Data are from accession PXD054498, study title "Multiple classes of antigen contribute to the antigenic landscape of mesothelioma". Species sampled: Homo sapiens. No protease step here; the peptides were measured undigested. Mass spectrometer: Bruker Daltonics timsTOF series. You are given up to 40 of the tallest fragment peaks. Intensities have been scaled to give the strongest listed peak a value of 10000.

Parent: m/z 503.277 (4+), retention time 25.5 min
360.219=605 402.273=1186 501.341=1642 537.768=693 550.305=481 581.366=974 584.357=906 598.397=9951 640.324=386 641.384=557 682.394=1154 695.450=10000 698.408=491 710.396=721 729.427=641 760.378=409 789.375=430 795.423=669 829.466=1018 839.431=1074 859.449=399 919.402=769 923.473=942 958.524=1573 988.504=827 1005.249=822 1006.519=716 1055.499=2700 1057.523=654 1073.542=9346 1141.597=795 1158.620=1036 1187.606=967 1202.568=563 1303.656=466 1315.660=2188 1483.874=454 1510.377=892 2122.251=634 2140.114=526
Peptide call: KRWIGSETDLEPPVVKR (almost certain)
Mods: none; Monoisotopic mass: 2009.1058 Da; Matched intensity: 70%; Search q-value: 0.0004; Neutral mass: 2009.079 Da; Residues whose order the peaks leave open: K1-I4, S6-T8, L10-E11, V15-R17
Matched peaks: {"695.45": "y6", "598.40": "y5", "1073.54": "b9", "1055.50": "b9-18", "1315.66": "b11", "501.34": "y4", "958.52": "b8", "402.27": "y3", "839.43": "b7-18", "581.37": "y5-17", "584.36": "b4", "710.40": "b6-18", "641.38": "b5"}